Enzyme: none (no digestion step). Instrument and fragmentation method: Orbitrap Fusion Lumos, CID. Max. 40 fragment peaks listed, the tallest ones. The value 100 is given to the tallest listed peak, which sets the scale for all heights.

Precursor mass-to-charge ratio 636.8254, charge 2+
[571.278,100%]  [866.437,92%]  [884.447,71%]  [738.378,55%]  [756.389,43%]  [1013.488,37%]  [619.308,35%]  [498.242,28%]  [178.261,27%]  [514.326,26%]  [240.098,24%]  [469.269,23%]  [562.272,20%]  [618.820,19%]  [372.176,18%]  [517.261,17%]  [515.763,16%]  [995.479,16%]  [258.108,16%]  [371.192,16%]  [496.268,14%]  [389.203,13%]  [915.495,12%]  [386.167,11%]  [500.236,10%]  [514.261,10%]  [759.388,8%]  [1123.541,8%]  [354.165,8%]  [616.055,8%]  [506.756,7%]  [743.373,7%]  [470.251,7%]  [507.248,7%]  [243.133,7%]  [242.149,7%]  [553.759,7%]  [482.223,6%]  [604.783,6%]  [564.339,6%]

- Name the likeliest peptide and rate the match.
  EEVRELQEQL (confidence 0.99)

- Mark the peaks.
  m/z 240.098: internal QE-H2O
m/z 242.149: y_2-H2O
m/z 243.133: y_2-NH3
m/z 258.108: internal QE
m/z 371.192: y_3-H2O
m/z 372.176: y_3-NH3
m/z 386.167: internal QEQ
m/z 389.203: y_3
m/z 498.242: b_8-H2O(2+)
m/z 500.236: y_4-NH3
m/z 507.248: b_8(2+)
m/z 514.261: b_4
m/z 517.261: y_4
m/z 562.272: b_9-H2O(2+)
m/z 571.278: b_9(2+)
m/z 738.378: b_6-H2O
m/z 756.389: b_6
m/z 759.388: y_6
m/z 866.437: b_7-H2O
m/z 884.447: b_7
m/z 915.495: y_7
m/z 995.479: b_8-H2O
m/z 1013.488: b_8
m/z 1123.541: b_9-H2O

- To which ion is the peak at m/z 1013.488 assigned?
  The peak at m/z 1013.488 comes from b_8, that is, the first 8 residues (EEVRELQE), charge 1+.

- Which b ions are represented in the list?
  b4, b6, b7, b8 and b9.

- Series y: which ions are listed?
  y3, y4, y6 and y7.